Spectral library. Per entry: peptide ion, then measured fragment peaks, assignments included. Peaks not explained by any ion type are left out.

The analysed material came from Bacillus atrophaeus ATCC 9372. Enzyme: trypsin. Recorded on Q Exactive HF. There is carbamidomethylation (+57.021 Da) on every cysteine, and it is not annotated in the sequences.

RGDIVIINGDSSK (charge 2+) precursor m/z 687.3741
129.102 (rel. int. 999) [y1-18]
147.112 (rel. int. 756) [y1]
1053.561 (rel. int. 596) [b10]
678.359 (rel. int. 474) [precursor-18^2+]
234.143 (rel. int. 435) [y2]
541.307 (rel. int. 419) [b5]
654.396 (rel. int. 403) [b6]
767.477 (rel. int. 397) [b7]
321.176 (rel. int. 387) [y3]
329.155 (rel. int. 367) [b3]
493.222 (rel. int. 357) [y5]
130.085 (rel. int. 355) [y1-17]
Certainty: 99%

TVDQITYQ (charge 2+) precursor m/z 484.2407
147.076 (rel. int. 999) [y1]
130.050 (rel. int. 533) [y1-17]
173.128 (rel. int. 517) [a2]
136.076 (rel. int. 513) [imm. Y]
244.092 (rel. int. 289) [int DQ]
310.139 (rel. int. 262) [y2]
201.123 (rel. int. 226) [b2]
72.081 (rel. int. 219) [imm. V]
84.045 (rel. int. 216) [imm. Q-17]
86.097 (rel. int. 210) [imm. L/I]
101.071 (rel. int. 170) [imm. Q]
444.206 (rel. int. 111) [b4]
237.123 (rel. int. 95) [int TY-28]
74.061 (rel. int. 80) [a1]
293.111 (rel. int. 66) [y2-17]
357.177 (rel. int. 65) [int DQI]
458.223 (rel. int. 65) [int DQIT]
316.149 (rel. int. 52) [b3]
215.138 (rel. int. 52) [int IT]
197.127 (rel. int. 44) [int IT-18]
640.328 (rel. int. 43) [b6-18]
343.159 (rel. int. 42) [int VDQ]
557.287 (rel. int. 35) [b5]
265.117 (rel. int. 35) [int TY]
214.154 (rel. int. 34) [int QI-28]
539.281 (rel. int. 33) [b5-18]
658.337 (rel. int. 33) [b6]
242.149 (rel. int. 28) [int QI]
129.066 (rel. int. 25) [y1-18]
247.107 (rel. int. 24) [int TY-18]
426.197 (rel. int. 21) [b4-18]
292.128 (rel. int. 20) [y2-18]
187.143 (rel. int. 19) [int IT-28]
411.180 (rel. int. 16) [y3]
298.139 (rel. int. 15) [b3-18]
Certainty: 99%

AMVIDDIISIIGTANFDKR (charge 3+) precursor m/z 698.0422
203.084 (rel. int. 999) [b2]
908.455 (rel. int. 972) [y8]
1021.541 (rel. int. 825) [y9]
175.090 (rel. int. 764) [a2]
1221.657 (rel. int. 630) [y11]
344.144 (rel. int. 489) [int IDD]
303.213 (rel. int. 439) [y2]
302.152 (rel. int. 302) [b3]
1334.745 (rel. int. 256) [y12]
457.229 (rel. int. 255) [int IDDI]
1134.618 (rel. int. 251) [y10]
185.164 (rel. int. 242) [int VI-28]
839.440 (rel. int. 207) [y15^2+]
895.983 (rel. int. 189) [y16^2+]
443.214 (rel. int. 186) [int VIDD]
851.442 (rel. int. 183) [y7]
175.117 (rel. int. 183) [y1]
667.873 (rel. int. 170) [y12^2+]
429.233 (rel. int. 139) [int DIIS]
511.272 (rel. int. 135) [y9^2+]
611.333 (rel. int. 131) [y11^2+]
213.159 (rel. int. 126) [int VI]
945.524 (rel. int. 118) [y17^2+]
750.387 (rel. int. 117) [y6]
201.123 (rel. int. 113) [int IS]
679.355 (rel. int. 97) [y5]
229.117 (rel. int. 97) [int ID]
781.924 (rel. int. 84) [y14^2+]
296.196 (rel. int. 81) [int IIS-18]
891.438 (rel. int. 76) [y8-17]
199.180 (rel. int. 74) [int II-28]
227.175 (rel. int. 65) [int II]
314.206 (rel. int. 53) [int IIS]
173.128 (rel. int. 52) [int IS-28]
328.186 (rel. int. 50) [int VID]
724.415 (rel. int. 50) [y13^2+]
1003.519 (rel. int. 47) [y9-18]
155.081 (rel. int. 42) [int TA-18]
342.202 (rel. int. 39) [int DII]
173.092 (rel. int. 37) [int TA]
171.112 (rel. int. 36) [int IG]
565.310 (rel. int. 36) [y4]
Certainty: 99%

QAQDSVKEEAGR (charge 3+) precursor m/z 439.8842
561.261 (rel. int. 999) [y5]
433.884 (rel. int. 711) [precursor-18^3+]
689.359 (rel. int. 636) [y6]
345.183 (rel. int. 558) [y6^2+]
432.221 (rel. int. 531) [y4]
551.266 (rel. int. 456) [y10-17^2+]
495.748 (rel. int. 339) [y9^2+]
303.177 (rel. int. 315) [y3]
101.071 (rel. int. 302) [a1]
438.233 (rel. int. 281) [y8^2+]
183.077 (rel. int. 272) [b2-17]
425.177 (rel. int. 229) [b4-18]
200.103 (rel. int. 213) [b2]
512.209 (rel. int. 203) [b5-18]
611.277 (rel. int. 168) [b6-18]
175.119 (rel. int. 165) [y1]
182.092 (rel. int. 153) [b2-18]
232.140 (rel. int. 149) [y2]
311.134 (rel. int. 148) [b3-17]
102.055 (rel. int. 134) [imm. E]
543.254 (rel. int. 121) [y5-18]
414.208 (rel. int. 120) [y4-18]
336.669 (rel. int. 110) [y6-17^2+]
550.772 (rel. int. 106) [y10-18^2+]
559.778 (rel. int. 96) [y10^2+]
788.421 (rel. int. 94) [y7]
595.291 (rel. int. 94) [y11^2+]
172.108 (rel. int. 91) [a2]
671.337 (rel. int. 82) [y6-18]
244.093 (rel. int. 76) [int QD]
435.207 (rel. int. 69) [b8-17^2+]
310.151 (rel. int. 68) [b3-18]
Certainty: 99%

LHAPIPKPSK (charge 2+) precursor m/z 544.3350
251.150 (rel. int. 999) [b2]
129.102 (rel. int. 885) [y1-18]
322.187 (rel. int. 658) [b3]
766.478 (rel. int. 479) [y7]
556.344 (rel. int. 440) [y5]
837.519 (rel. int. 427) [y8]
226.153 (rel. int. 368) [int PK]
331.196 (rel. int. 256) [y3]
86.097 (rel. int. 243) [imm. L/I]
84.081 (rel. int. 207) [imm. K-17]
223.154 (rel. int. 162) [a2]
147.112 (rel. int. 153) [y1]
209.102 (rel. int. 137) [int HA]
487.789 (rel. int. 130) [y9^2+]
130.086 (rel. int. 125) [y1-17]
532.326 (rel. int. 101) [b5]
110.070 (rel. int. 83) [imm. H]
Certainty: 99%